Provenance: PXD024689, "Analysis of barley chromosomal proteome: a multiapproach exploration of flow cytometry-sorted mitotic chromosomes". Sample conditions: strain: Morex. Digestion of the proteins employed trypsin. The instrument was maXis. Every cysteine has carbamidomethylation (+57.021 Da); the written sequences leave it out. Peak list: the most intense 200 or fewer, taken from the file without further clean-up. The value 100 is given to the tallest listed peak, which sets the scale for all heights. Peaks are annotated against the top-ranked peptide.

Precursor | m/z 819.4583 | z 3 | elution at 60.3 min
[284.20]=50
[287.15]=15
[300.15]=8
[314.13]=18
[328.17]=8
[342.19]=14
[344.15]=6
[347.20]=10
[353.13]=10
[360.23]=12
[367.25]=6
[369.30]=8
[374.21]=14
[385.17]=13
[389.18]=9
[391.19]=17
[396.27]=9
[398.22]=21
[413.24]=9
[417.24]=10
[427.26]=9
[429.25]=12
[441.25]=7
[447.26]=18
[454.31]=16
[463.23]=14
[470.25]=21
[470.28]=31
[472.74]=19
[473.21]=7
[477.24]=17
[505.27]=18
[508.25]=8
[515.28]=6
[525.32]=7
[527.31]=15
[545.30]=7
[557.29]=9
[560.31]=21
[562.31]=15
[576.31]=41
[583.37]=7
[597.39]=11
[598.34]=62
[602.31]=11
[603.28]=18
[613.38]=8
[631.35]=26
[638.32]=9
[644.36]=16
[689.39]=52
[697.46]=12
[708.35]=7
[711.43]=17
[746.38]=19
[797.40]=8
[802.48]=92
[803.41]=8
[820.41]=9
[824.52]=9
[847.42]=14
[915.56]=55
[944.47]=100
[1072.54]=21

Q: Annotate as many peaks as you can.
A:
- y3 +VNK, 360.23
- y5 +AE, 560.31
- y6 +A, 631.35
- y7 +D, 746.38
- y8 +T, 847.42
- y9 +P, 944.47
- y9^2, 472.74
- y11 +GA, 1072.54
- b3 +ALV, 284.20
- b4 +Y, 447.26
- b5 +E, 576.31
- b6 +L, 689.39
- b7 +L, 802.48
- b8 +I, 915.56
- b4-H2O, 429.25
- PTD internal, 314.13
- PML internal, 342.19
- APTD internal, 385.17
- PMLGA internal, 470.25
- IKPM internal, 470.28
- LVYE internal, 505.27

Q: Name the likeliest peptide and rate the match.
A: ALVYELLIKPMLGAPTDAAEVNK [99%]

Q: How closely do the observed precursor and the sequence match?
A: That is an error of +5.5 ppm, since the calculated m/z is 819.4538.

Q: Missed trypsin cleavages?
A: None were missed.

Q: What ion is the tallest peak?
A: The peak at m/z 944.47 is y9: the last 9 residues (PTDAAEVNK), charge 1+.